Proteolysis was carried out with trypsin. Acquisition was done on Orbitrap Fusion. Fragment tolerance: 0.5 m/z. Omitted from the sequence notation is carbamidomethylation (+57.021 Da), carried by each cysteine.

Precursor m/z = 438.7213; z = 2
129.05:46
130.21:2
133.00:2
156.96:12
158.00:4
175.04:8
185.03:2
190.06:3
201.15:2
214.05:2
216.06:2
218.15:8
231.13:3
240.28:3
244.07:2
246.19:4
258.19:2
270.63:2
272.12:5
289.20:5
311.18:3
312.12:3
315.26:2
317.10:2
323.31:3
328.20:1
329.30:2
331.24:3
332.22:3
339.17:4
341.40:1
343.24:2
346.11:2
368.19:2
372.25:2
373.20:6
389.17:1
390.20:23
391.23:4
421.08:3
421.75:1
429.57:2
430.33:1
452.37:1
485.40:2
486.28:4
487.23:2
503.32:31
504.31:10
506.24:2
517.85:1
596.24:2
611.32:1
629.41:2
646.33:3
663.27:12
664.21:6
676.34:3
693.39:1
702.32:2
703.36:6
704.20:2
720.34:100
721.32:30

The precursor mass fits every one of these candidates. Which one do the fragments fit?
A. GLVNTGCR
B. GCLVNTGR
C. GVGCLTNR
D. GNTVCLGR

GVGCLTNR, option C. Match counts for b and y ions: 4 for A, 5 for B, 11 for C and 3 for D.

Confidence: confident
Labelled peaks: a(2)+ at 129.05, b(2)+ at 156.96, y(1)+ at 175.04, b(3)+ at 214.05, y(2)-NH3+ at 272.12, y(2)+ at 289.20, y(5)++ at 332.22, a(4)+ at 346.11, y(3)-NH3+ at 373.20, y(3)+ at 390.20, y(3)+ isotope at 391.23, y(4)-NH3+ at 486.28, b(5)+ at 487.23, y(4)+ at 503.32, y(4)+ isotope at 504.31, y(5)-NH3+ at 646.33, y(5)+ at 663.27, y(5)+ isotope at 664.21, y(6)-NH3+ at 703.36, y(6)-NH3+ isotope at 704.20, y(6)+ at 720.34, y(6)+ isotope at 721.32